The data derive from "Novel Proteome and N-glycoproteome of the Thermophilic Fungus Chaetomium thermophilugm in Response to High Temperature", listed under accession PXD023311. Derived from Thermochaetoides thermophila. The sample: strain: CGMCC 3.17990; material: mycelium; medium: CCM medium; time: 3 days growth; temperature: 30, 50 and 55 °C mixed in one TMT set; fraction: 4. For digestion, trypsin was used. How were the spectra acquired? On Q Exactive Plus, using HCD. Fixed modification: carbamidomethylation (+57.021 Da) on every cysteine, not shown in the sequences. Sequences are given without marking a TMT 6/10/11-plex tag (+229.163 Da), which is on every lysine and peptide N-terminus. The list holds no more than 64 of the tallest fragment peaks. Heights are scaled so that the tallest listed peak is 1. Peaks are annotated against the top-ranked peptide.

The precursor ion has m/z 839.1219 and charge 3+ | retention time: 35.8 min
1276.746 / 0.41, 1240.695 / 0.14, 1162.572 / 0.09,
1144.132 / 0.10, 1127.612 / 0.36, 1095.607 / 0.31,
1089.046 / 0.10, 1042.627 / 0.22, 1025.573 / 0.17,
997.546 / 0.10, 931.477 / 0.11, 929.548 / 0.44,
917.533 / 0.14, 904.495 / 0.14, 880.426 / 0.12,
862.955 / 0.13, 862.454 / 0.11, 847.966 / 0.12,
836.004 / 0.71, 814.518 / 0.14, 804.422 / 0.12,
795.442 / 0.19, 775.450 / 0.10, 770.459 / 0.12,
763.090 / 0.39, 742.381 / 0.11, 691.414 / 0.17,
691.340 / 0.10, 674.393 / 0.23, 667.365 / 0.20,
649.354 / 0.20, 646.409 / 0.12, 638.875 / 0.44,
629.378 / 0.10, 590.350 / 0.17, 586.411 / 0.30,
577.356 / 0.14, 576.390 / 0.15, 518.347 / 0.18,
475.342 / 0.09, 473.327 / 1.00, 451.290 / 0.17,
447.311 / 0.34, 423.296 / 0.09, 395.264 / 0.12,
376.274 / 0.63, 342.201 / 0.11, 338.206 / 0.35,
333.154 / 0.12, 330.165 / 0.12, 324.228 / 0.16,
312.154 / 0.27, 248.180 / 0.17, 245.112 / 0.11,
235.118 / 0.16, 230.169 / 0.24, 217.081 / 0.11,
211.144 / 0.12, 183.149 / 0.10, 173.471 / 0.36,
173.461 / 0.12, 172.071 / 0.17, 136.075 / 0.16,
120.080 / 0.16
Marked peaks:
y1	376.274
y2	447.311
y3	518.347
y4	646.409
y5	775.450
y6	904.495
y8	1162.572
b6	770.459
b9	1127.612
b10	1240.695
y4-NH3	629.378
whole tag	230.169
Proposed peptides:
1. VSPLGSLEDILEEEEQAAK: 0.99
Mods: only the fixed ones
Theoretical neutral mass: 2514.3471 Da
Explained intensity: 19%
Source protein: Pre-mRNA-splicing factor 38 (CTHT_0013190, G0S1D3)
Location: 197-215
Precursor neutral mass: 2514.344 Da